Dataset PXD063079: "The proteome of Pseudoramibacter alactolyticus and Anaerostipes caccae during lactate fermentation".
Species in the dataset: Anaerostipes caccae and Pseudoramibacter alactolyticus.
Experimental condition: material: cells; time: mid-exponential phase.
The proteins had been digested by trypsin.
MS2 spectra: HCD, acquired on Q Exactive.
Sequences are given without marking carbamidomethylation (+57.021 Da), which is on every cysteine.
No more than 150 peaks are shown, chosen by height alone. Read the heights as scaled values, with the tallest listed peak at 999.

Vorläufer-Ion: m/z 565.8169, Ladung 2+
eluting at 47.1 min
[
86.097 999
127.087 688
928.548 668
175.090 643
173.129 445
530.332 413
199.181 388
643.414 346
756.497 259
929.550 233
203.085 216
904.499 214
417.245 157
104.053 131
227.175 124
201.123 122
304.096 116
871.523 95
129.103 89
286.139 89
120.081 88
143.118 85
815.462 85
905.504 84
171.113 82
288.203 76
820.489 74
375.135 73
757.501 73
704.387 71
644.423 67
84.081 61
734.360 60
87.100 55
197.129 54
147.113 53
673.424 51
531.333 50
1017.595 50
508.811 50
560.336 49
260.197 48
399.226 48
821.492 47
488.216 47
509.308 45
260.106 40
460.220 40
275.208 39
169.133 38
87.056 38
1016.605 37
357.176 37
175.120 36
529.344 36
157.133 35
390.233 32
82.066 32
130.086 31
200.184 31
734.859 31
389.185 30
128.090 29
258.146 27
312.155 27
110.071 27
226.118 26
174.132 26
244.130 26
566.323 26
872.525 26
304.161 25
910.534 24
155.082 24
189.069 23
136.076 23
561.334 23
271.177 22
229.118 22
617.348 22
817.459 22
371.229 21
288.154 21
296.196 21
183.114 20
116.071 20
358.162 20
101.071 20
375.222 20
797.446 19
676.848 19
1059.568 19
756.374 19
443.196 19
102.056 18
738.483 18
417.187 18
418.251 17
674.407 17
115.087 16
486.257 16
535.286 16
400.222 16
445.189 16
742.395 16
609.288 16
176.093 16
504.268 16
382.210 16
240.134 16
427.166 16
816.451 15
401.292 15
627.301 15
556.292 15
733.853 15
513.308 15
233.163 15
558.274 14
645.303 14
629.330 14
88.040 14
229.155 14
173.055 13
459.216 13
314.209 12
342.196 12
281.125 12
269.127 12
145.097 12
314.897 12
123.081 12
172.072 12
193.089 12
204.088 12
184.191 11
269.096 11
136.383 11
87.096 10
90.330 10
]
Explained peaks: 288.203 [y2 +RI]; 417.245 [y3 +E]; 530.332 [y4 +I]; 643.414 [y5 +I]; 756.497 [y6 +L]; 871.523 [y7 +D]; 928.548 [y8 +G]; 203.085 [b2 +AM]; 260.106 [b3 +G]; 375.135 [b4 +D]; 488.216 [b5 +L]; 271.177 [y2-NH3]; 400.222 [y3-NH3]; 513.308 [y4-NH3]; 738.483 [y6-H2O]; 910.534 [y8-H2O]; 175.090 [a2]; 460.220 [a5]; 173.055 [int. GD]; 189.069 [int. MG]; 199.181 [int. LI-CO]; 201.123 [int. DL-CO]; 227.175 [int. LI]; 229.118 [int. DL]; 286.139 [int. GDL]; 304.096 [int. MGD]; 399.226 [int. GDLI]; 86.097 [Imm-L/I]; 88.040 [Imm-D]; 102.056 [Imm-E]; 104.053 [Imm-M]; 87.100 [Imm-L/I M+1]; 176.093 [a2 M+1]; 200.184 [int. LI-CO M+1]; 204.088 [b2 M+1]; 418.251 [y3 M+1]; 531.333 [y4 M+1]; 644.423 [y5 M+1]; 757.501 [y6 M+1]; 872.525 [y7 M+1]; 929.550 [y8 M+1]
Interpretation: AMGDLIIERI (prob. 0.99)
Formula: C49H87N13O15S
Bonds covered: 7 of 9
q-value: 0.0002
Precursor neutral mass: 1129.619 Da
Residues whose order the peaks leave open: A1-M2, R9-I10